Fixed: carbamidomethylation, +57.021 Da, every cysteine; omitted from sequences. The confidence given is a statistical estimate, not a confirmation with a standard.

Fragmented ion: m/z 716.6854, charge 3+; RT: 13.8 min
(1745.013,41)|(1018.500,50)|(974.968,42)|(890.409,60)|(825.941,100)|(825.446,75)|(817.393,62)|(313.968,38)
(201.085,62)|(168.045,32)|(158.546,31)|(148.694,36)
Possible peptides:
- AEEGKTSVEQAKDTAQGEAAK	60%
What each peak is:
201.085,b2
817.393,y16^2
890.409,y9
1018.500,y10

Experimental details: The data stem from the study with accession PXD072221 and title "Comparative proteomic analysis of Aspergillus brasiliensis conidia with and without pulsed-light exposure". This one is from Aspergillus brasiliensis CBS 101740. The sample: strain: CBS 101740; material: conidia; treatment: pulsed light; dose: 1.24 J/cm2. Protein cleavage by trypsin. Data were collected on Q Exactive HF.